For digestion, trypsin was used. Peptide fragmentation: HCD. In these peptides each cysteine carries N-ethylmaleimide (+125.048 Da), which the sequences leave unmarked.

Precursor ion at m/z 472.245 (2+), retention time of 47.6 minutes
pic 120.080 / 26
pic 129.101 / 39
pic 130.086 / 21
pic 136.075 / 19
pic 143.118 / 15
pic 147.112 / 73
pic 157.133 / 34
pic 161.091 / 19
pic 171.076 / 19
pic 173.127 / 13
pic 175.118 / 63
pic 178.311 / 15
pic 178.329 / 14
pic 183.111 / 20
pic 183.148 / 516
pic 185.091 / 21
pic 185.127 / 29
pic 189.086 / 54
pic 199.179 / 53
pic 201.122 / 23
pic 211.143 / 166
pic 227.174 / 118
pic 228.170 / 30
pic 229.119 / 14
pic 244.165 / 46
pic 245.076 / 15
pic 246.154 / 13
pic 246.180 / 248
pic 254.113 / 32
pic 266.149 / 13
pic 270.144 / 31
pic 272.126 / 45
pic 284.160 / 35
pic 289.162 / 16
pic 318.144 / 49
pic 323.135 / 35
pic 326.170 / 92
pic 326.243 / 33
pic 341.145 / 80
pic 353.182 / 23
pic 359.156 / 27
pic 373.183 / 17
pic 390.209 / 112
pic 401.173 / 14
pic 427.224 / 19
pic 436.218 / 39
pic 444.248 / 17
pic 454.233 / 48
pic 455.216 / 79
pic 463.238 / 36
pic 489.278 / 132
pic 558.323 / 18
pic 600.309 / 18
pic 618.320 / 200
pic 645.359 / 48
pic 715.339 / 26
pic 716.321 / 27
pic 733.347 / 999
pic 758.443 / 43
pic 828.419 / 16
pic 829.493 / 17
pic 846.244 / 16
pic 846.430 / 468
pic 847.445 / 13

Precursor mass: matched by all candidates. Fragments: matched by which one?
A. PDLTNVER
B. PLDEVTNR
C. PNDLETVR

B, PLDEVTNR. Ion types: b and y; matched: 5 for A, 10 for B and 2 for C.

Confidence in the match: almost certain
Assignments: 733.347 (y6) | 183.148 (a2) | 846.430 (y7) | 618.320 (y5) | 211.143 (b2) | 489.278 (y4) | 390.209 (y3) | 326.170 (b3) | 455.216 (b4) | 175.118 (y1) | 463.238 (p-H2O 2+) | 716.321 (y6-NH3) | 715.339 (y6-H2O) | 201.122 (int. VT) | 183.111 (int. VT-H2O) | 600.309 (y5-H2O) | 373.183 (y3-NH3) | 828.419 (y7-H2O) | 289.162 (y2) | 245.076 (int. DE) | 229.119 (int. LD) | 173.127 (int. VT-CO)